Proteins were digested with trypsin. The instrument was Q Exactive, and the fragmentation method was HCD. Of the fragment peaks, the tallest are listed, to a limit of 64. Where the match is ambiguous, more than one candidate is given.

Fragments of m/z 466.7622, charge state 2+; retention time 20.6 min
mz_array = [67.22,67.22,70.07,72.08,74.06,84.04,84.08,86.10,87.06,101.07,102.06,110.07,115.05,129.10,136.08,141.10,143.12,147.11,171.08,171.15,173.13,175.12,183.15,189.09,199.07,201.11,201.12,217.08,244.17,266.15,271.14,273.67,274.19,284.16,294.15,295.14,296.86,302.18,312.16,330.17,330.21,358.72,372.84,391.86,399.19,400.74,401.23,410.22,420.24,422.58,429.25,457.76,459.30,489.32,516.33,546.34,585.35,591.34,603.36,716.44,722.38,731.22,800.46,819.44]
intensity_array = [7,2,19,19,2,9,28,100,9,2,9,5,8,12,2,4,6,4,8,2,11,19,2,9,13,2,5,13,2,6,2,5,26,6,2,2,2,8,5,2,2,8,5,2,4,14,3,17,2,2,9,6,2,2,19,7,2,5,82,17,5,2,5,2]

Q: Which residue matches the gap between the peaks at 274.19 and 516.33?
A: That is a gap of 242.14, so it matches lysine (K) with a diglycine remnant of ubiquitin (residue mass 242.14).

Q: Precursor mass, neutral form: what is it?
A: With 1.00728 as the proton mass, (m/z − 1.00728) × 2 = 931.510 Da.

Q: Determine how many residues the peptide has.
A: The peptide has 7 residues.

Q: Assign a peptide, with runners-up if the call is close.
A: {"ESISK(+114.04)VR": "95%"}

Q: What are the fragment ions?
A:
mz,ion
175.12,y1+
274.19,y2+
516.33,y3+
603.36,y4+
302.18,y4++
716.44,y5+
358.72,y5++
217.08,b2+
330.17,b5++
585.35,y4-H2O+
199.07,b2-H2O+
312.16,b3-H2O+
399.19,b4-H2O+
102.06,a1+
189.09,a2+
457.76,p-H2O++
173.13,int(SI-CO)
201.12,int(SI)
429.25,int(SK(+114.04)V)
72.08,V immonium
84.04,E-H2O immonium
86.10,L/I immonium

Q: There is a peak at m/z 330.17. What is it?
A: m/z 330.17, ion b5++, the first 5 residues (ESISK), charge 2+.

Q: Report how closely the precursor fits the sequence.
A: From the calculated m/z, 466.7616, an error of +1.2 ppm follows.

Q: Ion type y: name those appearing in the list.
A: y1, y2, y3, y4 and y5.